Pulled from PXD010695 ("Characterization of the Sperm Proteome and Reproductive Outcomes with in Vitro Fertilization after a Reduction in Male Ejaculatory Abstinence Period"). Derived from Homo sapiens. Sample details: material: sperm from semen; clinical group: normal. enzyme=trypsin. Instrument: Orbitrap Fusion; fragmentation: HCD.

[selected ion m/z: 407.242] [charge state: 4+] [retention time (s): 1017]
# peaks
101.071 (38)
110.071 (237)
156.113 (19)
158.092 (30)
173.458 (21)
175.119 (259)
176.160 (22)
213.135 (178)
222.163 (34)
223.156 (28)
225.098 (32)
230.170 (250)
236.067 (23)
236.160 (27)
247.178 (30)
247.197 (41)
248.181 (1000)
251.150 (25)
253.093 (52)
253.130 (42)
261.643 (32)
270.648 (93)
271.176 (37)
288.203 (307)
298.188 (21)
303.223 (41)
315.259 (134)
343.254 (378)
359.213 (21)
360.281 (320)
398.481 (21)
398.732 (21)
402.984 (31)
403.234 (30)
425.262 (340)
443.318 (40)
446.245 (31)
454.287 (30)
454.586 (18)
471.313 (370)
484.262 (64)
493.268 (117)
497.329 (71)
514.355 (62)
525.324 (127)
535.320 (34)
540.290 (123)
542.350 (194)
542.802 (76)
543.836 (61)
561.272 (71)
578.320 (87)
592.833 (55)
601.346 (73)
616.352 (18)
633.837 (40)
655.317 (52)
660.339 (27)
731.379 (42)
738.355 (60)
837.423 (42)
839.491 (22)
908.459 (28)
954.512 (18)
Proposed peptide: [TMT6plex]-RK[TMT6plex]PMDDHLR
Confidence: 0.90
Modified residues: a TMT 6/10/11-plex tag on the N-terminus and a TMT 6/10/11-plex tag on K2
Formula: C64[13C]8H122N20[15N]2O18S
Calculated monoisotopic mass: 1624.9237 Da
Explained intensity: 34%
Bonds covered: 5 of 8
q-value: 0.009
From protein: Centrosomal protein 20 (CEP20, Q96NB1)
Order taken from the database: R1-M4
Peaks accounted for:
110.071 → H immonium
158.092 → y(1)-NH3
175.119 → y(1)
213.135 → y(3)++
230.170 → intact tag
261.643 → y(4)-H2O++
270.648 → y(4)++
271.176 → y(2)-NH3
288.203 → y(2)
402.984 → precursor-NH3++++
403.234 → precursor-NH3++++ M+1
425.262 → y(3)
535.320 → b(5)-NH3++
540.290 → y(4)
592.833 → b(6)-NH3++
601.346 → b(6)++
655.317 → y(5)